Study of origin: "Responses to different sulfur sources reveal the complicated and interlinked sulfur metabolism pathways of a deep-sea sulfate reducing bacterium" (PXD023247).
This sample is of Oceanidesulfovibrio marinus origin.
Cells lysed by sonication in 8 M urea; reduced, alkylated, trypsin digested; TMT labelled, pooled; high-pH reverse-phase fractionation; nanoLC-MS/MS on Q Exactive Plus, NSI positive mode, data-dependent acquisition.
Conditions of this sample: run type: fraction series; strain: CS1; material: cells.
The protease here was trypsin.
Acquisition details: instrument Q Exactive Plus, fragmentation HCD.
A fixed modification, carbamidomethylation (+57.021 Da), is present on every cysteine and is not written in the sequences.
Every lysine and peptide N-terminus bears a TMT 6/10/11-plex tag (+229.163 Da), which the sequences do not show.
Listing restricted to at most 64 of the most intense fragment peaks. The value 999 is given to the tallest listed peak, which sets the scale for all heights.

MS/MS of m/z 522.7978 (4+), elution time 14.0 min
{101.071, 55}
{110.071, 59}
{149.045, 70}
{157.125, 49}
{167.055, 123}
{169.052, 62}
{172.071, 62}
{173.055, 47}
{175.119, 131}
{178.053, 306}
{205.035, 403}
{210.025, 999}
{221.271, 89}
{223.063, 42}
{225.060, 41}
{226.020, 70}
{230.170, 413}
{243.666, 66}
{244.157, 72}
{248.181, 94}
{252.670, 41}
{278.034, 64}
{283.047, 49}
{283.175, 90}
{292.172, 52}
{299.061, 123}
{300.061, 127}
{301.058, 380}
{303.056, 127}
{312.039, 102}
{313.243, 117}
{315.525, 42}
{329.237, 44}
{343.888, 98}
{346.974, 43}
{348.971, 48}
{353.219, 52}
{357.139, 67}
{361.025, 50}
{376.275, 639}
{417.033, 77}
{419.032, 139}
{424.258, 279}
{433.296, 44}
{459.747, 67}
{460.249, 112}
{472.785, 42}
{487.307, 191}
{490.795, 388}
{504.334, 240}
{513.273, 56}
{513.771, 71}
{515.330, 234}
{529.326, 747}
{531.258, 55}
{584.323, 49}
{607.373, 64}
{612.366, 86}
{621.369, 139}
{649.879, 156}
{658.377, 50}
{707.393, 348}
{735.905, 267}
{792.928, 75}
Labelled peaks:
376.275  y1 +K
504.334  y2 +Q
252.670  y2²⁺
329.237  b1 +V
424.258  b5²⁺
283.175  b5³⁺
472.785  b6²⁺ +P
315.525  b6³⁺
529.326  b7²⁺ +L
353.219  b7³⁺
621.369  b9²⁺ +PS
649.879  b10²⁺ +G
707.393  b11²⁺ +D
735.905  b12²⁺ +G
792.928  b13²⁺ +N
487.307  y2-NH3
244.157  y2-NH3²⁺
658.377  y4-NH3
612.366  b9-H2O²⁺
357.139  int PSGD
101.071  immonium Q
110.071  immonium H
230.170  cleaved tag
Sequence: VHRPQPLPSGDGNQK
Est. probability: 99%
Mods: only the fixed ones; Calculated mass: 2087.1642 Da; Explained intensity: 44%; Termini: one end was not made by the enzyme; Stretches of unproven order: H2-Q5, P8-S9